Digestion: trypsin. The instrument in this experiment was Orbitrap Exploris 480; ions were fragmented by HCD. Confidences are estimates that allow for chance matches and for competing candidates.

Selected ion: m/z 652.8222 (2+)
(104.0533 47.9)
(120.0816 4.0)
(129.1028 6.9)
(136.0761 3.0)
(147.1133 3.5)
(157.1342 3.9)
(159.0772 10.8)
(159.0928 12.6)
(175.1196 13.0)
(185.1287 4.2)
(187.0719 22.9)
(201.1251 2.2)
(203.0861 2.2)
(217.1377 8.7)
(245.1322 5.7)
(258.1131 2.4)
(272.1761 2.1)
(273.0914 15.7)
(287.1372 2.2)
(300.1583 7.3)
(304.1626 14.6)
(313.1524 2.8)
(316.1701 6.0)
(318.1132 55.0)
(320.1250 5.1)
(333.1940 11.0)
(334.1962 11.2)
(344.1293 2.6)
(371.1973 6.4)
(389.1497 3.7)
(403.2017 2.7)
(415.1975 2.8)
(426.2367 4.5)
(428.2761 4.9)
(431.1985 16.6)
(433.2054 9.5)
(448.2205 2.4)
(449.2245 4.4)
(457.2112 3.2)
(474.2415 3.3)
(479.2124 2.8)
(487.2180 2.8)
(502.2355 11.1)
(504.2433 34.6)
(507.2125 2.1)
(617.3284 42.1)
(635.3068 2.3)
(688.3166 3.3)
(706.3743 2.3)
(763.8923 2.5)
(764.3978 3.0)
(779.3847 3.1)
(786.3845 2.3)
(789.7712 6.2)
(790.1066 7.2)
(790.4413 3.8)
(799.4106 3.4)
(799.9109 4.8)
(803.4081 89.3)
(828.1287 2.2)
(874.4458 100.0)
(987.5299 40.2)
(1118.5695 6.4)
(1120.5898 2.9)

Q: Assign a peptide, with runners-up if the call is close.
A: DAMLAWLAEER
Assignment confidence: 99%

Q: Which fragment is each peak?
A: M immonium = 104.0533, int LA-CO = 157.1342, a2 = 159.0772, W immonium = 159.0928, y1 = 175.1196, int LA = 185.1287, b2 = 187.0719, int AM = 203.0861, int ML-CO = 217.1377, int ML = 245.1322, y2-NH3 = 287.1372, y2 = 304.1626, int AML = 316.1701, b3 = 318.1132, a4 = 403.2017, y3-H2O = 415.1975, b4 = 431.1985, y3 = 433.2054, a5 = 474.2415, y4-NH3 = 487.2180, b5 = 502.2355, y4 = 504.2433, y5 = 617.3284, b6 = 688.3166, y6-NH3 = 786.3845, y6 = 803.4081, y7 = 874.4458, y8 = 987.5299, y9 = 1118.5695

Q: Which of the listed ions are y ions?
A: y1, y2, y3, y4, y5, y6, y7, y8 and y9.